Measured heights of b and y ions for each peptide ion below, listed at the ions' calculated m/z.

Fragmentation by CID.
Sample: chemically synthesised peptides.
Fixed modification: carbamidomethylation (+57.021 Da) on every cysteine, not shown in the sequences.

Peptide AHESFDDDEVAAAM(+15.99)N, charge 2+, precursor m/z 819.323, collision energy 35
1505.585|1(b14) 1429.542|1(y13) 1358.550|46(b13)
1300.500|1(y12) 1287.512|83(b12) 1216.475|71(b11)
1213.468|1(y11) 1145.438|100(b10) 1066.399|4(y10)
1046.370|19(b9) 951.372|2(y9) 917.327|8(b8)
836.345|1(y8) 802.300|79(b7) 753.296|56(b14(2+))
721.319|11(y7) 687.273|21(b6) 679.778|20(b13(2+))
644.260|7(b12(2+)) 592.276|20(y6) 573.223|2(b10(2+))
572.246|6(b5) 523.689|1(b9(2+)) 493.208|37(y5)
459.167|2(b8(2+)) 425.178|1(b4) 422.170|21(y4)
351.133|30(y3) 338.146|2(b3) 280.096|16(y2)

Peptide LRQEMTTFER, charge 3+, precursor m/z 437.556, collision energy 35
913.408|1(y7) 860.429|3(b7) 784.366|2(y6)
759.382|15(b6) 658.334|28(b5) 653.325|55(y5)
599.288|26(y9(2+)) 568.774|3(b9(2+)) 552.278|69(y4)
527.294|17(b4) 521.237|6(y8(2+)) 504.253|13(b8(2+))
457.208|2(y7(2+)) 451.230|78(y3) 398.251|11(b3)
392.687|14(y6(2+)) 380.195|100(b6(2+)) 329.671|59(b5(2+))
327.166|36(y5(2+)) 304.162|17(y2) 276.642|35(y4(2+))
270.192|4(b2) 264.150|6(b4(2+)) 226.119|10(y3(2+))
175.119|18(y1)

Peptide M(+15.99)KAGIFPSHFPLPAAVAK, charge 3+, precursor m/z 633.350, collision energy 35
1342.698|1(b12) 1137.641|1(y11) 1132.561|1(b10)
1050.609|1(y10) 985.492|5(b9) 913.551|19(y9)
876.469|9(b17(2+)) 876.004|6(y17(2+)) 848.433|7(b8)
840.950|9(b16(2+)) 811.956|45(y16(2+)) 791.416|5(b15(2+))
776.438|14(y15(2+)) 766.482|100(y8) 761.401|1(b7)
755.897|3(b14(2+)) 747.927|5(y14(2+)) 720.379|2(b13(2+))
691.385|10(y13(2+)) 671.852|6(b12(2+)) 669.429|5(y7)
664.349|6(b6) 617.851|18(y12(2+)) 615.310|49(b11(2+))
569.324|11(y11(2+)) 566.784|84(b10(2+)) 556.345|9(y6)
525.808|12(y10(2+)) 517.280|4(b5) 493.250|33(b9(2+))
459.293|1(y5) 457.279|6(y9(2+)) 404.196|2(b4)
388.255|2(y4) 383.745|3(y8(2+)) 381.204|3(b7(2+))
347.175|6(b3) 335.218|1(y7(2+)) 332.678|1(b6(2+))
317.218|1(y3) 276.138|6(b2) 259.144|1(b5(2+))
230.150|1(y5(2+)) 218.150|2(y2)

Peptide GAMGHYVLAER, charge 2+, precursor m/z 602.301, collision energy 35
1075.535|4(y9) 1029.482|14(b10) 944.495|29(y8)
900.440|7(b9) 887.473|25(y7) 829.403|15(b8)
750.414|100(y6) 716.318|20(b7) 617.250|22(b6)
587.351|56(y5) 573.790|9(y10(2+)) 538.271|63(y9(2+))
515.245|1(b10(2+)) 488.283|33(y4) 472.751|37(y8(2+))
454.187|29(b5) 450.723|1(b9(2+)) 444.240|53(y7(2+))
415.205|1(b8(2+)) 375.199|18(y3) 317.128|2(b4)
309.129|1(b6(2+)) 304.162|4(y2) 294.179|1(y5(2+))
260.106|1(b3) 175.119|3(y1)

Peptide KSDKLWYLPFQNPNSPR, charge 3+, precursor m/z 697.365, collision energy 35
1520.790|1(b12) 1518.749|1(y12) 1406.747|1(b11)
1332.670|1(y11) 1278.688|2(b10) 1169.606|2(y10)
1131.620|1(b9) 1056.522|51(y9) 1034.567|52(b8)
981.497|25(y16(2+)) 959.469|8(y8) 937.981|4(y15(2+))
921.483|11(b7) 909.962|5(b15(2+)) 866.446|2(b14(2+))
816.420|2(y13(2+)) 812.401|22(y7) 809.425|3(b13(2+))
760.898|39(b12(2+)) 759.878|6(y12(2+)) 758.420|8(b6)
703.877|1(b11(2+)) 684.342|31(y6) 639.848|13(b10(2+))
585.307|15(y10(2+)) 572.340|8(b5) 570.299|46(y5)
566.313|5(b9(2+)) 528.765|100(y9(2+)) 517.787|30(b8(2+))
480.238|1(y8(2+)) 473.247|3(y4) 461.245|3(b7(2+))
459.256|4(b4) 406.704|3(y7(2+)) 379.713|1(b6(2+))
359.204|3(y3) 342.675|2(y6(2+)) 331.161|2(b3)
286.674|1(b5(2+)) 285.653|2(y5(2+)) 272.172|4(y2)
237.127|1(y4(2+)) 216.134|1(b2)

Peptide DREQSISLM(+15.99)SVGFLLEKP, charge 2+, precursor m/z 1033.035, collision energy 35
1950.036|2(y17) 1950.000|2(b17) 1821.905|29(b16)
1793.935|1(y16) 1692.863|27(b15) 1664.893|4(y15)
1579.778|32(b14) 1536.834|1(y14) 1466.694|26(b13)
1449.802|4(y13) 1336.718|7(y12) 1319.626|12(b12)
1262.604|55(b11) 1249.686|3(y11) 1163.536|11(b10)
1136.602|3(y10) 1076.504|22(b9) 989.567|13(y9)
975.522|100(y17(2+)) 975.504|100(b17(2+)) 929.469|23(b8)
911.456|12(b16(2+)) 902.535|19(y8) 897.471|7(y16(2+))
816.385|11(b7) 803.466|18(y7) 790.393|12(b14(2+))
746.445|9(y6) 733.851|6(b13(2+)) 729.353|43(b6)
725.405|2(y13(2+)) 660.317|2(b12(2+)) 625.347|2(y11(2+))
616.269|11(b5) 599.376|5(y5) 582.272|3(b10(2+))
538.756|3(b9(2+)) 529.237|8(b4) 495.287|1(y9(2+))
486.292|7(y4) 401.178|3(b3) 373.208|2(y3)

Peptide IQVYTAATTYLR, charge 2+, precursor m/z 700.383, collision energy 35
1225.646|11(b11) 1158.615|100(y10) 1112.562|7(b10)
1059.547|61(y9) 949.499|24(b9) 896.484|45(y8)
848.451|7(b8) 795.436|30(y7) 747.404|13(b7)
724.399|37(y6) 676.366|48(b6) 653.362|45(y5)
605.329|9(b5) 552.314|31(y4) 530.277|22(y9(2+))
504.282|14(b4) 451.266|23(y3) 398.222|4(y7(2+))
341.218|30(b3) 288.203|15(y2) 242.150|30(b2)

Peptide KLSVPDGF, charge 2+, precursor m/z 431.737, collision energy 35
734.372|1(y7) 697.388|100(b7) 640.366|53(b6)
621.288|26(y6) 534.256|28(y5) 525.340|14(b5)
435.187|4(y4) 428.287|1(b4) 349.198|9(b7(2+))
338.135|19(y3) 329.218|26(b3) 263.173|1(b5(2+))
242.186|72(b2) 223.108|33(y2) 166.086|47(y1)

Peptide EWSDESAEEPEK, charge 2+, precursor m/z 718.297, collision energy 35
1306.543|1(y11) 1289.480|3(b11) 1160.438|1(b10)
1120.464|54(y10) 1063.385|17(b9) 1033.432|20(y9)
934.342|11(b8) 918.405|27(y8) 805.300|4(b7)
789.362|100(y7) 734.263|2(b6) 702.330|49(y6)
653.775|3(y11(2+)) 647.231|8(b5) 631.293|48(y5)
560.736|14(y10(2+)) 518.188|2(b4) 517.220|1(y9(2+))
502.251|65(y4) 459.706|1(y8(2+)) 403.161|2(b3)
395.185|1(y7(2+)) 373.208|90(y3) 316.129|9(b2)
276.155|2(y2)